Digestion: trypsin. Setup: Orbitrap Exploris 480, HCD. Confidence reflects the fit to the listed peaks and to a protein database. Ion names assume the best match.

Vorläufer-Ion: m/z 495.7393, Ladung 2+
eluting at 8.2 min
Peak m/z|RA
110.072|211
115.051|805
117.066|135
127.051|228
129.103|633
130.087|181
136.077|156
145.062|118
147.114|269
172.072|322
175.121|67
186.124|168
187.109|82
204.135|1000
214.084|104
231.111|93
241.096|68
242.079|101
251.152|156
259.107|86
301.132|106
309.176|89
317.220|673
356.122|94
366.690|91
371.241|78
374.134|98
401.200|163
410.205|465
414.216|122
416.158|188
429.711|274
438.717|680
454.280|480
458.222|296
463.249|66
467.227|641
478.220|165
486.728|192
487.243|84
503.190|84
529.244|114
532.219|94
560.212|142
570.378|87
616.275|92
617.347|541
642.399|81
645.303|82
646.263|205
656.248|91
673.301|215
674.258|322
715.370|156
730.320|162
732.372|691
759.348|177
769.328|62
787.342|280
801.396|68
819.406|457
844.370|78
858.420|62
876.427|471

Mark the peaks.
147.114: y1, 204.135: y2, 317.220: y3, 454.280: y4, 617.347: y5, 309.176: y5(2+), 732.372: y6, 366.690: y6(2+), 819.406: y7, 410.205: y7(2+), 876.427: y8, 438.717: y8(2+), 467.227: y9(2+), 115.051: b2, 172.072: b3, 259.107: b4, 374.134: b5, 674.258: b7, 787.342: b8, 844.370: b9, 129.103: y1-H2O, 130.087: y1-NH3, 186.124: y2-H2O, 187.109: y2-NH3, 801.396: y7-H2O, 401.200: y7-H2O(2+), 858.420: y8-H2O, 429.711: y8-H2O(2+), 458.222: y9-H2O(2+), 241.096: b4-H2O, 356.122: b5-H2O, 656.248: b7-H2O, 769.328: b8-H2O, 231.111: a4, 646.263: a7, 759.348: a8, 486.728: precursor-H2O(2+), 117.066: int(GS-CO), 127.051: int(GS-H2O), 145.062: int(GS), 251.152: int(HL), 301.132: int(YH), 414.216: int(YHL), 416.158: int(DYH), 503.190: int(SDYH), 529.244: int(DYHL), 110.072: imm(H), 136.077: imm(Y)

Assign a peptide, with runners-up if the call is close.
1) GGGSDYHLGK (confidence 99%)

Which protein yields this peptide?
L-aspartate oxidase (nadB, A0A4P6HL14, Solidesulfovibrio carbinolicus), residues 109 to 118.

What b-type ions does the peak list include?
b2, b3, b4, b5, b7, b8 and b9.

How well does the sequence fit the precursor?
A theoretical m/z of 495.7356 puts the error at +7.5 ppm.

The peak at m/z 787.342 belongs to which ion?
The peak at m/z 787.342 comes from b8, that is, the first 8 residues (GGGSDYHL), charge 1+.